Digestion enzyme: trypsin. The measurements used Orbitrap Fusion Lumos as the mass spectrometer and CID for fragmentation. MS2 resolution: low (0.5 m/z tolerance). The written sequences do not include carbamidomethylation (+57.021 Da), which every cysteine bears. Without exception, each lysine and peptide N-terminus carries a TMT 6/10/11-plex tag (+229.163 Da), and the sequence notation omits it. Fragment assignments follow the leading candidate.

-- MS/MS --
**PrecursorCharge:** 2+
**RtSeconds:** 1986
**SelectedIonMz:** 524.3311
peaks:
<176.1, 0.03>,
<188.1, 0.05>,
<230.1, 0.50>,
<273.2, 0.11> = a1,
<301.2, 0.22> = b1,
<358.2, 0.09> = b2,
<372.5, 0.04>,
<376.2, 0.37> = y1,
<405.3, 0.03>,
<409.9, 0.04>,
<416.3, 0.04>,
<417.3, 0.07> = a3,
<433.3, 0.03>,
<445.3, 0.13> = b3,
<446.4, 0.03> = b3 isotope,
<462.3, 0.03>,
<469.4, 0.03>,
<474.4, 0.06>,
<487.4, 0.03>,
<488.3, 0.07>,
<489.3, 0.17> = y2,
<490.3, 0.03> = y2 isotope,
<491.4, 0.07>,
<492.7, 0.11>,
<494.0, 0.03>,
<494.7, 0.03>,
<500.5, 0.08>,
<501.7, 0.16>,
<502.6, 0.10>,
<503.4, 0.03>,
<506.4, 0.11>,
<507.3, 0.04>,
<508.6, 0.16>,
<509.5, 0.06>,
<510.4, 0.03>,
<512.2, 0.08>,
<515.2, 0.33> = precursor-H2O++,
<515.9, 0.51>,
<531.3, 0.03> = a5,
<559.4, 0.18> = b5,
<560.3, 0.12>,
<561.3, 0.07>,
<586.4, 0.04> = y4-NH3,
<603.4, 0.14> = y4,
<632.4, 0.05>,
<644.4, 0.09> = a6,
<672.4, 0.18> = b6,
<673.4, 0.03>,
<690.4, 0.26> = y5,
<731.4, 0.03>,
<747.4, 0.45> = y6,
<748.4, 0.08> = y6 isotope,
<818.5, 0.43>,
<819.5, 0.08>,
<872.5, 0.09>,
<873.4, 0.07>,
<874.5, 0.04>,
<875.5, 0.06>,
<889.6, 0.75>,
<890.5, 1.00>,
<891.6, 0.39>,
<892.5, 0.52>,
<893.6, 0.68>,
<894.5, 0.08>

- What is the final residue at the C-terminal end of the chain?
  That is lysine (K).

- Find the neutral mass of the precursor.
  From (m/z − 1.00728) × 2 we get 1046.648 Da.

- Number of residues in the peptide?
  Peptide length = 7 residues.

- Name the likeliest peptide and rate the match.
  1. AGSGGLK - 99%

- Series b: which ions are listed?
  b1, b2, b3, b5 and b6.

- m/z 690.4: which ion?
  m/z 690.4, ion y5, the last 5 residues (SGGLK), charge 1+.

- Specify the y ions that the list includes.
  y1, y2, y4, y5 and y6.

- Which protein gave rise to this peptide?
  Collagen alpha-1(XI) chain (Col11a1, Q61245), residues 1267 to 1273.